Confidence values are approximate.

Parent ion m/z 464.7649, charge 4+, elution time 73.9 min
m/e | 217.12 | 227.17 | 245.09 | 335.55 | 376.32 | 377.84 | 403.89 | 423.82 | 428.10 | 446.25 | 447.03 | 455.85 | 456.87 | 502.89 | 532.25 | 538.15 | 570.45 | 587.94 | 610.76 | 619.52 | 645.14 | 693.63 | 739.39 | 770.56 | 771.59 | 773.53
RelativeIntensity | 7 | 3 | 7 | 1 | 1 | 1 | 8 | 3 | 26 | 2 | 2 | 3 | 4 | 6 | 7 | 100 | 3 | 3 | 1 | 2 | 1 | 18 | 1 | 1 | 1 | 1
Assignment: FPPEPNGILHIGHAK[+229.1629] [confident]
Elemental formula: C84[13C]4H135N22[15N]O21 | Error: -0.1 ppm | Bonds covered: 5 of 14 | Observed mass: 1855.030 Da | Residues the ladder does not order: P3-E4, P5-N6, G7-I8, L9-K15
Ions assigned:
502.89 y7^2+
587.94 y9^2+
693.63 y11^2+
538.15 y13^3+
570.45 y14^3+
245.09 b2
227.17 b2-H2O
217.12 a2

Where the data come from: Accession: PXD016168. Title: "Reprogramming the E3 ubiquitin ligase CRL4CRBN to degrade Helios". The sample was taken from Homo sapiens. Protein cleavage by trypsin. Instrument: Orbitrap Fusion Lumos, CID. MS2 resolution: low (0.5 m/z tolerance).